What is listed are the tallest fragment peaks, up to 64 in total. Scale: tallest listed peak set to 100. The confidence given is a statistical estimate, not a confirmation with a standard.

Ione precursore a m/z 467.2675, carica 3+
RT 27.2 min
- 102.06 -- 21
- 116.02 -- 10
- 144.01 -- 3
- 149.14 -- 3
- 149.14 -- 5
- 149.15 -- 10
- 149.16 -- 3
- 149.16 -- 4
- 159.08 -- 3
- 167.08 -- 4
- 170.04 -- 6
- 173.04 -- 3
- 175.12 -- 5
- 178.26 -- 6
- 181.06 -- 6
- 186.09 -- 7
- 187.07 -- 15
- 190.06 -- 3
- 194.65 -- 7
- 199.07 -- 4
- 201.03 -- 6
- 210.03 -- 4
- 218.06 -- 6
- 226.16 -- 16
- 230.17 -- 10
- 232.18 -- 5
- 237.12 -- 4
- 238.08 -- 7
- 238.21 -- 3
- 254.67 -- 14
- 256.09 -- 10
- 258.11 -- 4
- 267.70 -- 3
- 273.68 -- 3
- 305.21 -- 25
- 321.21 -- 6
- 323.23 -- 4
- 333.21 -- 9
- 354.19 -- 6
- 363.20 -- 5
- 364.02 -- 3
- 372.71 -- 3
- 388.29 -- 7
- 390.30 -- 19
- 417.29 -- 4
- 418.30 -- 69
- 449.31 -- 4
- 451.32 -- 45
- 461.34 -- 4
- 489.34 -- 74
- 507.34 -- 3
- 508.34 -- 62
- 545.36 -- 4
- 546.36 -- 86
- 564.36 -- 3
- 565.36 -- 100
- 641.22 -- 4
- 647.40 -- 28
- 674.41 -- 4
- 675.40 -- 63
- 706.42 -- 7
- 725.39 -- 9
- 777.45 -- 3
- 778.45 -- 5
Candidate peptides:
* [TMTpro]-LAGEC[Carbamidomethyl]GGK[TMTpro] (prob. 0.99)
Calculated mass: 1398.7786 Da
Precursor error: +1.5 ppm
Share of listed intensity explained: 76%
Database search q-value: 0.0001
Order not fixed by the main ion series: none
Explained peaks:
102.06  imm. E
159.08  internal GE-CO
187.07  internal GE
190.06  internal C[Carbamidomethyl]G-CO
218.06  internal C[Carbamidomethyl]G
226.16  y1++
254.67  y2++
258.11  internal AGE
305.21  intact tag
363.20  y4++
390.30  a1
418.30  b1
451.32  y1
461.34  a2
489.34  b2
508.34  y2
546.36  b3
565.36  y3
647.40  a4
675.40  b4
725.39  y4

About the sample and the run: Source organism: Mus musculus. The digesting enzyme was trypsin. How were the spectra acquired? On Orbitrap Fusion Lumos, using HCD.